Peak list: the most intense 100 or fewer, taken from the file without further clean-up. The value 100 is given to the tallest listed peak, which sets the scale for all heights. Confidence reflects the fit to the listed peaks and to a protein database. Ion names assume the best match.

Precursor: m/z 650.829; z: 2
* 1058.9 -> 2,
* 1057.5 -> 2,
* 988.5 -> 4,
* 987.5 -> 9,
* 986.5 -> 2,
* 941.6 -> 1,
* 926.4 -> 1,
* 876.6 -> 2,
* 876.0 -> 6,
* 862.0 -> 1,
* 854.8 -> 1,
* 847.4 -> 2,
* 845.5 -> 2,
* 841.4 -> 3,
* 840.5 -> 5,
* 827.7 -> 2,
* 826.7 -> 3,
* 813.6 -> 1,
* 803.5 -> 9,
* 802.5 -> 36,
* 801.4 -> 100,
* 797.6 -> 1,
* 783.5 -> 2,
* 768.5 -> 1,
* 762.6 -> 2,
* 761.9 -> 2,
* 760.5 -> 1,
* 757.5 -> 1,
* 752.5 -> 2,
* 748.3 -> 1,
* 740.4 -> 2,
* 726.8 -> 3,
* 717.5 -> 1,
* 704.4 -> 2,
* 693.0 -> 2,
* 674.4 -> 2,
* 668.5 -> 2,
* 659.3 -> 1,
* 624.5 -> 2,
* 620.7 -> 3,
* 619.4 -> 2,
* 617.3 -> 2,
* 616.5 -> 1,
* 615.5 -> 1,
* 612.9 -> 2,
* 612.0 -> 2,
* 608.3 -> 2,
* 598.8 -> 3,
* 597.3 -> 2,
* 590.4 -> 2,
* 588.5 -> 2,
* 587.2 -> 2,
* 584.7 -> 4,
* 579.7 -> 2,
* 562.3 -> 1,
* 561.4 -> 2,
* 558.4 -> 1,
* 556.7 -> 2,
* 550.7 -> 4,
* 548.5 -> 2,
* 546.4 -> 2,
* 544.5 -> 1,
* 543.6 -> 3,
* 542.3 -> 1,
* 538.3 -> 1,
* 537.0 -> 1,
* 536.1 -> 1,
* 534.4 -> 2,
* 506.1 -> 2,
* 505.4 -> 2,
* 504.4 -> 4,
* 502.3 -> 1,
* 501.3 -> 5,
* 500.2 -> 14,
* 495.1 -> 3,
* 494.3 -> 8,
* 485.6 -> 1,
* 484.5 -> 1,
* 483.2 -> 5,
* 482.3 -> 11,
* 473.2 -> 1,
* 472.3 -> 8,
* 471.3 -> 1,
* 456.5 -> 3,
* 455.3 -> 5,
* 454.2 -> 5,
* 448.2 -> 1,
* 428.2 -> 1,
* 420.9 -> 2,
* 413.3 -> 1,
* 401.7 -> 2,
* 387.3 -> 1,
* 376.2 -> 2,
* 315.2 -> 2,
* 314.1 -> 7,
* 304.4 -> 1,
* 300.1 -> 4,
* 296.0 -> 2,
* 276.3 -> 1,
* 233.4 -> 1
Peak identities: 314.1 -> b3, 472.3 -> a4, 482.3 -> b4-18, 494.3 -> y8^2, 500.2 -> b4, 501.3 -> b4 iso1, 504.4 -> y4, 505.4 -> y4 iso1, 617.3 -> y5, 801.4 -> y7, 802.5 -> y7 iso1, 987.5 -> y8, 988.5 -> y8 iso1
Possible peptides:
* EALWPSLEEAR [99%]
Mods: none
Elemental formula: C58H89N15O19
Theoretical neutral mass: 1299.6459 Da
Backbone bonds with an ion: 4 of 10
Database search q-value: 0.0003
Precursor neutral mass: 1299.643 Da
Residues whose order the peaks leave open: E1-L3, P5-S6, E8-R11

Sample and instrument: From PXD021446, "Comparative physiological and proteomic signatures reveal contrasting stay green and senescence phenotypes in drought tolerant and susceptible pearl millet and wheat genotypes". Species in the dataset: Triticum aestivum and [Pennisetum] glaucum subsp. monodii. The sample: extract: total protein, SDS-PAGE pre-fractionated, in-gel tryptic digest. Proteolysis: trypsin. For these measurements the instrument was LTQ Orbitrap Elite and fragmentation was done by CID. Fragment m/z values are accurate only to about 0.5.